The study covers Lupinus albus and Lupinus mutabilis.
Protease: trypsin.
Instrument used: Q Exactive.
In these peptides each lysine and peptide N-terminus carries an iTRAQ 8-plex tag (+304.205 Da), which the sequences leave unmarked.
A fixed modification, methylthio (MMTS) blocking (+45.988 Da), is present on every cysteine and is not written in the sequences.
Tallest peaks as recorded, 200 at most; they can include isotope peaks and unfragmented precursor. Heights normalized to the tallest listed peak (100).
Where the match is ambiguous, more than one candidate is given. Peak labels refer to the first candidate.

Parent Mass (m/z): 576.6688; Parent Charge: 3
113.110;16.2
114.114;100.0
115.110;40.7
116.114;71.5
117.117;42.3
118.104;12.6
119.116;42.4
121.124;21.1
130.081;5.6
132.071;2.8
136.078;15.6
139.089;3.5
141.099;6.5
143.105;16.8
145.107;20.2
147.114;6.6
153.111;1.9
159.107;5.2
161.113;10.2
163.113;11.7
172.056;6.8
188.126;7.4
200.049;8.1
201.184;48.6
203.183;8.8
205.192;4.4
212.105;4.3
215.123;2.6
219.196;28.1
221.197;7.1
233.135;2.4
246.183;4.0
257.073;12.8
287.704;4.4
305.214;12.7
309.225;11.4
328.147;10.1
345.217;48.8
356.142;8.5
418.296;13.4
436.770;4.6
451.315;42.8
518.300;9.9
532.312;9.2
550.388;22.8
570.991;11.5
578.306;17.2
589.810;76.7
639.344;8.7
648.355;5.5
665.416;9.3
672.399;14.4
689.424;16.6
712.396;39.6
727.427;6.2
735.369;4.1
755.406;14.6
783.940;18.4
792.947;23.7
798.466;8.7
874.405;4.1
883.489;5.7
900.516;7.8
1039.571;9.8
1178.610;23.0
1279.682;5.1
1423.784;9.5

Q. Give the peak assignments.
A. 451.315 y1, 550.388 y2, 665.416 y3, 1039.571 y6, 418.296 b1, 287.704 b2^2, 689.424 b3, 345.217 b3^2, 900.516 b5, 1178.610 b7, 589.810 b7^2, 639.344 b8^2, 672.399 b3-NH3, 883.489 b5-NH3, 570.991 prec-NH3^3, 212.105 internal-PN, 136.078 Imm-Y, 305.214 tag ion, 113.110 tag reporter, 114.114 tag reporter, 115.110 tag reporter, 116.114 tag reporter, 117.117 tag reporter, 118.104 tag reporter, 119.116 tag reporter

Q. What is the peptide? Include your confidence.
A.
  IRDPNYDVK (prob. 99%)

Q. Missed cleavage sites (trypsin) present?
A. Yes, 1; the enzyme did not cut after R2.